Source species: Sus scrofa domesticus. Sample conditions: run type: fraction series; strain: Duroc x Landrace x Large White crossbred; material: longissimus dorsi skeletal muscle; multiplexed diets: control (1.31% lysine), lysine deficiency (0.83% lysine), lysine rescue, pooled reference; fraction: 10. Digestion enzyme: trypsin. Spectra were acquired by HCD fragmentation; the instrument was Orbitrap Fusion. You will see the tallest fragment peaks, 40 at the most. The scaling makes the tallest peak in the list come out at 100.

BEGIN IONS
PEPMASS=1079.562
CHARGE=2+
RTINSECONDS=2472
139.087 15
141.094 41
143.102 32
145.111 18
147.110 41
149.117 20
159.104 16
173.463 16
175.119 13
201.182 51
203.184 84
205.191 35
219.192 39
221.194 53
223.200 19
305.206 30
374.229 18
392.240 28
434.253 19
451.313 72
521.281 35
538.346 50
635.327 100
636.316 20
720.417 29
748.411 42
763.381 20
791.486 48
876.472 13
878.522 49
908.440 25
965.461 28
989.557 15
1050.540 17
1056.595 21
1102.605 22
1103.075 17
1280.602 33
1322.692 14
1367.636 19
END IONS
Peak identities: b_1 392.24, y_1 451.31, b_2 521.28, y_2 538.35, b_3 635.33, a_4 720.42, b_4 748.41, y_5 791.49, y_6 878.52, b_5 908.44, b_6 965.46, b_9 1280.60, b_10 1367.64
Proposed peptide: (+304.21)-SENIC(+57.02)GLSDSPGVSK(+304.21) (confidence 0.99)
Mods: an iTRAQ 8-plex tag on the N-terminus, carbamidomethylation on C5 and an iTRAQ 8-plex tag on K15
Elemental formula: C76[13C]14H152N24[15N]2O32S
Theoretical neutral mass: 2157.1197 Da
Share of listed intensity explained: 44%
Precursor neutral mass: 2157.109 Da
Order not fixed by the main ion series: L7-D9, P11-V13